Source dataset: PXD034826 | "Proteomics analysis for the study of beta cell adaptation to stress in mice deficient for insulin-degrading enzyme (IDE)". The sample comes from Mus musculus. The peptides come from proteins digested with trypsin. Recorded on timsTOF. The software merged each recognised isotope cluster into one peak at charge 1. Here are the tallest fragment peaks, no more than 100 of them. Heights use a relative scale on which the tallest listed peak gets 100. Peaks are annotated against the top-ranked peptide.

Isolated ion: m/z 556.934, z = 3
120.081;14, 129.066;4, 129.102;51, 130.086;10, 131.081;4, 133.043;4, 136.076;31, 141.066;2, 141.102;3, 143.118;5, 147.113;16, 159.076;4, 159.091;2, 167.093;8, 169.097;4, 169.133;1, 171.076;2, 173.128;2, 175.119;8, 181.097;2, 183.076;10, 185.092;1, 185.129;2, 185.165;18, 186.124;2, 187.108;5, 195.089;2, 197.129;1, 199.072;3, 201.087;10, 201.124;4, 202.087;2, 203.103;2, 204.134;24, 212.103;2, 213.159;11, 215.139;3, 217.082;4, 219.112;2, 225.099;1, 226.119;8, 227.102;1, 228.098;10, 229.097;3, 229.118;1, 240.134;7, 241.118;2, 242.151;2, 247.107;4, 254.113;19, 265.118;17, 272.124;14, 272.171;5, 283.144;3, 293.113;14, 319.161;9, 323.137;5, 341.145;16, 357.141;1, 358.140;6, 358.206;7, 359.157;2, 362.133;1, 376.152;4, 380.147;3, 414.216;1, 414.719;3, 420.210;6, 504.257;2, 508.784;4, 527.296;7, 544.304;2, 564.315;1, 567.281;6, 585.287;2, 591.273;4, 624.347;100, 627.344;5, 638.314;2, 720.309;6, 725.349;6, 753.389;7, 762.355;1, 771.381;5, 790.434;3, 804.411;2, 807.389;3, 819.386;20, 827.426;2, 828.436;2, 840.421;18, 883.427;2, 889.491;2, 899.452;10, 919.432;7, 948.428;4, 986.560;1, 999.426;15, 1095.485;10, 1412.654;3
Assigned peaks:
  147.113 y1
  204.134 y2
  319.161 y3
  420.210 y4
  567.281 y5
  638.314 y6
  725.349 y7
  919.432 y9
  807.389 b7
  129.102 y1-H2O
  130.086 y1-NH3
  186.124 y2-H2O
  187.108 y2-NH3
  240.134 b2-H2O
  241.118 b2-NH3
  362.133 int. YDT-H2O
  380.147 int. YDT
  120.081 imm F
  136.076 imm Y
Possible identities:
  KEYDTIGHSAFTN[Deamidated]GK	0.99
Modifications: deamidation on N13
Formula: C73H109N19O26
Monoisotopic mass: 1667.7791 Da
Bond coverage: 9 of 14
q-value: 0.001
Protein match: DnaJ homolog subfamily B member 9 (Dnajb9, Q9QYI6)
Protein's organism: Mus musculus
Neutral mass: 1667.780 Da
Residues whose order the peaks leave open: K1-I6